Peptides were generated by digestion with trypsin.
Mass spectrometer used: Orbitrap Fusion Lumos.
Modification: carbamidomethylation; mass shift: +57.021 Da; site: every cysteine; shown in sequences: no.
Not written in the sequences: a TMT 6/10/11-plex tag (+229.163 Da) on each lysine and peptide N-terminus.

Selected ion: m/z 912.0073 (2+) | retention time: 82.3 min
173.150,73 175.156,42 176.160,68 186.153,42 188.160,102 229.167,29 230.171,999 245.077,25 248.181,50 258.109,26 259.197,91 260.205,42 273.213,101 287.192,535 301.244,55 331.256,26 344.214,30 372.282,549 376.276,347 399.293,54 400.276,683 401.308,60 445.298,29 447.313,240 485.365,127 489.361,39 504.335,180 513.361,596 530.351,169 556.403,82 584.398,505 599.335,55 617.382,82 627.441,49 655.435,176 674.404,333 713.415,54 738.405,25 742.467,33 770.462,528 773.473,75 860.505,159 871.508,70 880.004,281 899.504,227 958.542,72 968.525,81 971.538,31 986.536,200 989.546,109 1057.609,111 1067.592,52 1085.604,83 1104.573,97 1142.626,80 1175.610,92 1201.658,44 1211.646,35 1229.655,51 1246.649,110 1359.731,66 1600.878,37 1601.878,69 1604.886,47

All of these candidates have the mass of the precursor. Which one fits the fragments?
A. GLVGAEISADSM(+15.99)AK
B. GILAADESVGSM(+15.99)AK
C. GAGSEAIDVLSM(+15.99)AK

Selected: B, GILAADESVGSM(+15.99)AK. For the b and y ions, the match counts are 6 for A, 14 for B and 5 for C.

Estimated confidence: 0.99
Marked peaks: 230.171: cleaved tag | 245.077: int(DE) | 258.109: int(AAD) | 259.197: a1 | 287.192: b1 | 372.282: a2 | 376.276: y1 | 400.276: b2 | 447.313: y2 | 485.365: a3 | 513.361: b3 | 530.351: y3-CH4SO | 556.403: a4 | 584.398: b4 | 617.382: y4-CH4SO | 627.441: a5 | 655.435: b5 | 674.404: y5-CH4SO | 738.405: y5 | 742.467: a6 | 770.462: b6 | 773.473: y6-CH4SO | 860.505: y7-CH4SO | 871.508: a7 | 880.004: p-CH4SO 2+ | 899.504: b7 | 958.542: a8 | 968.525: b8-H2O | 986.536: b8 | 989.546: y8-CH4SO | 1057.609: a9 | 1067.592: b9-H2O | 1085.604: b9 | 1104.573: y9-CH4SO | 1142.626: b10 | 1175.610: y10-CH4SO | 1201.658: a11 | 1211.646: b11-H2O | 1229.655: b11 | 1246.649: y11-CH4SO | 1359.731: y12-CH4SO